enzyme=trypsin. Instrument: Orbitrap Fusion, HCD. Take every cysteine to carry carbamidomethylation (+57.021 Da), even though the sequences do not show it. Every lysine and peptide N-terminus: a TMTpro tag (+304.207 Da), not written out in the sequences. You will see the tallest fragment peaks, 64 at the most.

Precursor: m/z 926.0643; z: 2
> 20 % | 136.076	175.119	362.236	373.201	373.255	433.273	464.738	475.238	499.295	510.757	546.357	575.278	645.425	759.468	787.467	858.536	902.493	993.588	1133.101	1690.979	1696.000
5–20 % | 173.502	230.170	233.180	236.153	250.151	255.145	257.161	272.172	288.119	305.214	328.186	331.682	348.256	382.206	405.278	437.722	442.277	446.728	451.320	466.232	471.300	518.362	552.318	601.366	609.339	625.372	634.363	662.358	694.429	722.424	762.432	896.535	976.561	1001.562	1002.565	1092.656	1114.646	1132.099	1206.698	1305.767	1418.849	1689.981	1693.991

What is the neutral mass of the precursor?
Take the m/z, subtract 1.00728, multiply what remains by 2, and you get 1850.114 Da.

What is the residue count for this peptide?
Peptide length = 15 residues.

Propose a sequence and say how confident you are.
GALVNVPPPFLGLPR
Estimated probability: 99%

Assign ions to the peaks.
993.588,y9
759.468,b5
546.357,b3
433.273,b2
858.536,b6
362.236,b1
175.119,y1
645.425,b4
305.214,intact tag
1206.698,y11
976.561,y9-NH3
518.362,a3
272.172,y2
1305.767,y12
896.535,y8
405.278,a2
1092.656,y10
255.145,y2-NH3
609.339,int(PPPFLG)
552.318,int(PPPFL)
625.372,int(PPFLGL)
1418.849,y13
442.277,y4

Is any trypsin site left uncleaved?
Missed cleavages: none.

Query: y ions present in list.
y1, y2, y4, y8, y9, y10, y11, y12 and y13.